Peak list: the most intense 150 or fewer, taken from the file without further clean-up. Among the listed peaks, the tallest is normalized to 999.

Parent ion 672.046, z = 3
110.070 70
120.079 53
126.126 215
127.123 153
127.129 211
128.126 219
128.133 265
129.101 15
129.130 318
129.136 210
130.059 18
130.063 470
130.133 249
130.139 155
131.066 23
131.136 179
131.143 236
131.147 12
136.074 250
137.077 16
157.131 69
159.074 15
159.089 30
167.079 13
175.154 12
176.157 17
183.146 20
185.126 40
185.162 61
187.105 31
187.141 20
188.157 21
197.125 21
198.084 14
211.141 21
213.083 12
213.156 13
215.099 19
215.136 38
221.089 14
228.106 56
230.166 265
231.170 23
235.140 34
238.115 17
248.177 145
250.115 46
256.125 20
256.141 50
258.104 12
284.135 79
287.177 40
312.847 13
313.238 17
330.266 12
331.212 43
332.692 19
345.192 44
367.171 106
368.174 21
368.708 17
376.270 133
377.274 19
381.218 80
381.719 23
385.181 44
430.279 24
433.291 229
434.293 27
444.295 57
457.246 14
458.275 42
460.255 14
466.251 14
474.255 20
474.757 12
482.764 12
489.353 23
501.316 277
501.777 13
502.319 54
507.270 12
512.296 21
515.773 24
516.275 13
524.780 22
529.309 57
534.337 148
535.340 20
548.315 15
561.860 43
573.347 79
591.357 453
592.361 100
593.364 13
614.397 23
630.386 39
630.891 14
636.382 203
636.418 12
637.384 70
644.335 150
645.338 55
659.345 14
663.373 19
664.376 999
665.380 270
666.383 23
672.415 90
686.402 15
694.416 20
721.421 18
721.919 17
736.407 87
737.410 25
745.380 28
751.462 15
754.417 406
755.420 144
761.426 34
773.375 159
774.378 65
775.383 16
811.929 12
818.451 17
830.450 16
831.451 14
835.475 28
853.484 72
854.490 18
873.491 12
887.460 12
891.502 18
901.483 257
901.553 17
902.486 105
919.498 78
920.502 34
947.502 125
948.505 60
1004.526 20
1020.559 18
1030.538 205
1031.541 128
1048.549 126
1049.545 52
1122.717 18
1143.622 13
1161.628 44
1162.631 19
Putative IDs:
1) (+229.16)-TIGYPWTLVYGTGK(+229.16) [0.99]
Modified residues: a TMT 6/10/11-plex tag on the N-terminus and a TMT 6/10/11-plex tag on K14
Formula: C91[13C]8H150N18[15N]2O24
Backbone bonds with an ion: 13 of 13
Species: Mus musculus
Observed mass: 2013.116 Da
Peak identities: 126.13 [tag reporter], 127.12 [tag reporter], 127.13 [tag reporter], 128.13 [tag reporter], 128.13 [tag reporter], 129.13 [tag reporter], 129.14 [tag reporter], 130.13 [tag reporter], 130.14 [tag reporter], 131.14 [tag reporter], 131.14 [tag reporter], 131.15 [tag reporter], 136.07 [imm Y], 137.08 [imm Y M+1], 159.07 [internal-GT], 159.09 [imm W], 185.16 [internal-LV-28], 187.14 [internal-TL-28], 197.13 [internal-TL-18], 213.16 [internal-LV], 215.14 [internal-TL], 221.09 [internal-GY], 230.17 [cleaved tag], 231.17 [cleaved tag M+1], 256.14 [internal-PW-28], 284.14 [internal-PW], 287.18 [y4-18(2+)], 331.21 [b1], 367.17 [internal-PWT-18], 368.17 [internal-PWT-18 M+1], 368.71 [y5-18(2+)], 376.27 [y1], 377.27 [y1 M+1], 385.18 [internal-PWT], 433.29 [y2], 434.29 [y2 M+1], 444.30 [b2], 501.32 [b3], 502.32 [b3 M+1], 534.34 [y3], 535.34 [y3 M+1], 573.35 [y4-18], 591.36 [y4], 592.36 [y4 M+1], 593.36 [y4 M+2], 636.38 [a4], 637.38 [a4 M+1], 664.38 [b4], 665.38 [b4 M+1], 666.38 [b4 M+2], 736.41 [y5-18], 737.41 [y5-18 M+1], 754.42 [y5], 755.42 [y5 M+1], 761.43 [b5], 835.48 [y6-18], 853.48 [y6], 854.49 [y6 M+1], 947.50 [b6], 948.51 [b6 M+1], 1020.56 [a7], 1030.54 [b7-18], 1031.54 [b7-18 M+1], 1048.55 [b7], 1049.55 [b7 M+1], 1143.62 [b8-18], 1161.63 [b8], 1162.63 [b8 M+1]

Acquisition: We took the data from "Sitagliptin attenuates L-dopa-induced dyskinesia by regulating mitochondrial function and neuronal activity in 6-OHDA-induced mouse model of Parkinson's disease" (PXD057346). Sample origin: Mus musculus. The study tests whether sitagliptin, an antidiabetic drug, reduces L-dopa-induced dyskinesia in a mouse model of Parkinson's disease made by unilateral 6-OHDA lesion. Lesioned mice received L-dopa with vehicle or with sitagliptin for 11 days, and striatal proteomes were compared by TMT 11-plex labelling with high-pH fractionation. Recorded for this sample: run type: fraction series; material: striatum; mixed conditions: vehicle + L-dopa and sitagliptin + L-dopa; fraction: fraction 09. Enzymatic digestion was performed using trypsin. MS/MS on Orbitrap Exploris 240, fragmentation by HCD.